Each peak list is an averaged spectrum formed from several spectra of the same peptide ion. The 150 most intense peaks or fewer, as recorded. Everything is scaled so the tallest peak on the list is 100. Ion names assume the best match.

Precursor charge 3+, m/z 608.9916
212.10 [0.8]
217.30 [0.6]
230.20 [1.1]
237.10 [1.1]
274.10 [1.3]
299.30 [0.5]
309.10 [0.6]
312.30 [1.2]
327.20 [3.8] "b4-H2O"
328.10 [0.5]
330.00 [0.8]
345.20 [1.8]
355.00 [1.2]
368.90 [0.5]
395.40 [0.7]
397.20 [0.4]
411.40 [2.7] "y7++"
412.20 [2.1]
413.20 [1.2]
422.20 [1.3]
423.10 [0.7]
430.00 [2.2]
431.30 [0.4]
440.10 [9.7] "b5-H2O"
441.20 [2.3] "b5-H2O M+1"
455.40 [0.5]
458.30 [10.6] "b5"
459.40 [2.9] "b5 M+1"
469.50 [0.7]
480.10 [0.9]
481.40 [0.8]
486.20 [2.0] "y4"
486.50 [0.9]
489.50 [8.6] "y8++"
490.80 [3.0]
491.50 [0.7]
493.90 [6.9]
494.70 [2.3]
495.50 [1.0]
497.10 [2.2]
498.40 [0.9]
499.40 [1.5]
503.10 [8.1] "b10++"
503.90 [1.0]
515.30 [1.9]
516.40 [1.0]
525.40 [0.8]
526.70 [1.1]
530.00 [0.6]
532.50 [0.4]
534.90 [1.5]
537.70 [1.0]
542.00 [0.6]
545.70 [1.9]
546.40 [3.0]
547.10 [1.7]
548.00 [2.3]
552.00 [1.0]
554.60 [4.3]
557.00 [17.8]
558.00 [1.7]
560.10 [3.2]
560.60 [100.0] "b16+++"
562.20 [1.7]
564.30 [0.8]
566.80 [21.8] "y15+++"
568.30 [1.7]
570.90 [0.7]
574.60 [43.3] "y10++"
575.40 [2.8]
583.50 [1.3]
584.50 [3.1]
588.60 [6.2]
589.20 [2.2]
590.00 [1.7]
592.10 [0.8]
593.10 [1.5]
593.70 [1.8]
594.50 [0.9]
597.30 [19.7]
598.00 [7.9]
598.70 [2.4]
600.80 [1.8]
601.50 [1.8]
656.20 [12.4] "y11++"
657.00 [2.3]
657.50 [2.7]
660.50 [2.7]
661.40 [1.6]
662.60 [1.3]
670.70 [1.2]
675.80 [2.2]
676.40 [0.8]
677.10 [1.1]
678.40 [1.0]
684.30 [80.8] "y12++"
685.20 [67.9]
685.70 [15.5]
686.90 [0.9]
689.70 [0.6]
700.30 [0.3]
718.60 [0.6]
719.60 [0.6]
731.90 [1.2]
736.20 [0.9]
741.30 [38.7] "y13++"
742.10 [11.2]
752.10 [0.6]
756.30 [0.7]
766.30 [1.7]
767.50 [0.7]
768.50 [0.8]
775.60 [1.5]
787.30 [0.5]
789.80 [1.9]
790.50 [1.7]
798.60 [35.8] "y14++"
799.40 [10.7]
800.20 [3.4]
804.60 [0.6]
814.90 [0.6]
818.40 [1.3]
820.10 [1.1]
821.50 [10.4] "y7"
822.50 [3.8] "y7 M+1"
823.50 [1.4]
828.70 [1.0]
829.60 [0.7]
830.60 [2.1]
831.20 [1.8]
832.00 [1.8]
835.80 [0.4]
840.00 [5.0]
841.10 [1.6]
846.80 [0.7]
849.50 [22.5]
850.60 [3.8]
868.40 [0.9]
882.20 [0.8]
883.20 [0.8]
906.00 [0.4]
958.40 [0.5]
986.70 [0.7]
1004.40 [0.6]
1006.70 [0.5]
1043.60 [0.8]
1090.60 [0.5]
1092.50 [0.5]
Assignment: GATDIGYGLRPTHPLEK
Match confidence: near certain, 99%
Bonds covered: 10 of 16
Source protein: Periplasmic nitrate reductase (napA, P33937)
Location: 295-311

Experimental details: Species of origin: Escherichia coli. Fragmentation used: CID. The fragment scans are low resolution (about ±0.5 m/z).